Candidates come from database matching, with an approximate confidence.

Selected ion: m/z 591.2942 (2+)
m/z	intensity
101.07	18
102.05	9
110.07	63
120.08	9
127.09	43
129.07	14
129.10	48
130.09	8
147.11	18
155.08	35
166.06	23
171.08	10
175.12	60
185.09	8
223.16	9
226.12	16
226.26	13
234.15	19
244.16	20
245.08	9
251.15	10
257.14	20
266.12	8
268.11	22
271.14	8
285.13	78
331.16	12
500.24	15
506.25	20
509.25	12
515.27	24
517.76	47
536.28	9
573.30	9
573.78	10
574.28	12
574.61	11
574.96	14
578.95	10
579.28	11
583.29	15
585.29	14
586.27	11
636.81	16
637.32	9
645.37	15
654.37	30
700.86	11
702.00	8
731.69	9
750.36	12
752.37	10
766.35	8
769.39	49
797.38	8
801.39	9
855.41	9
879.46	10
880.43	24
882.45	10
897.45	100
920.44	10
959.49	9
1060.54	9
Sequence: FHQDTQLHR (99%)
Modified residues: none | Calculated mass: 1180.5738 Da | Precursor mass error: +0.1 ppm | Bonds covered: 5 of 8 | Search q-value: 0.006 | Stretches of unproven order: T5-H8
Labelled peaks: 897.45 [y7+], 285.13 [b2+], 110.07 [H immonium], 175.12 [y1+], 769.39 [y6+], 517.76 [y8++], 654.37 [y5+], 880.43 [y7-NH3+], 257.14 [a2+], 101.07 [Q immonium], 509.25 [y8-NH3++], 752.37 [y6-NH3+], 251.15 [int. LH], 120.08 [F immonium], 223.16 [int. LH-CO], 266.12 [int. HQ]

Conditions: For digestion, trypsin was used. The peptides were measured on Orbitrap Exploris 480.